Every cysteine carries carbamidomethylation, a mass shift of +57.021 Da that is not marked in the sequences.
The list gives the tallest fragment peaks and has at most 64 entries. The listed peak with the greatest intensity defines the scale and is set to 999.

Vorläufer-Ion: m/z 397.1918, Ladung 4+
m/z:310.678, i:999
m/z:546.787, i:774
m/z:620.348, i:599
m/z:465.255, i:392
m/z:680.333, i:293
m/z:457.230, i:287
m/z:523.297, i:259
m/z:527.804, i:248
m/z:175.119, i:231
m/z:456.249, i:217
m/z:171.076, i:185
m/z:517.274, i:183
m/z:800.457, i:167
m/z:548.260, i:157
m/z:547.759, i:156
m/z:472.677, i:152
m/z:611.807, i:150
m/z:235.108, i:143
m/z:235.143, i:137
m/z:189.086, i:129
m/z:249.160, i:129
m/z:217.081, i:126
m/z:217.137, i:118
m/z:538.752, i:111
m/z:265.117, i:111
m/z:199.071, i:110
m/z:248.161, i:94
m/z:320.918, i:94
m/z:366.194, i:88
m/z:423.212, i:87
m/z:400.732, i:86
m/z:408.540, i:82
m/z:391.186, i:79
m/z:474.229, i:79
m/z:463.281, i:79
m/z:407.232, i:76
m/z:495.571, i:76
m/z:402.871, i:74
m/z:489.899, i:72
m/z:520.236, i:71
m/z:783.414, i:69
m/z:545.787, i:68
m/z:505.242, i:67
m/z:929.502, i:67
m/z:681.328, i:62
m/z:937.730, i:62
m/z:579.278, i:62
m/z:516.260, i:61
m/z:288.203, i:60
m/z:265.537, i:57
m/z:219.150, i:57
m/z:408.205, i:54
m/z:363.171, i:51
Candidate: TDFKEESEPGYKR (near certain)
Elemental formula: C69H104N18O25
Calculated monoisotopic mass: 1584.7420 Da
Mass error: -2.5 ppm
Intensity explained: 43%
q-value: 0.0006
Observed mass: 1584.738 Da
Residues whose order the peaks leave open: E5-E8, G10-K12
Peak assignments: 310.678 y5^2, 620.348 y5, 457.230 y11^3, 523.297 y4, 175.119 y1, 548.260 y9^2 13C, 547.759 y9^2, 611.807 y10^2, 189.086 a2, 217.081 b2, 538.752 y9-H2O^2, 199.071 b2-H2O, 366.194 y6-H2O^2, 474.229 b4-H2O, 495.571 y12^3, 520.236 int. DFKE, 408.205 y10^3

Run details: Sample origin: Cricetulus griseus. Recorded for this sample: strain: CHO-K1 (monoclonal antibody producing); material: cells; medium: SFM-II; treatment: temperature shift to 31 °C. Digestion was done with trypsin. Instrument: Orbitrap Eclipse (fragmentation by HCD).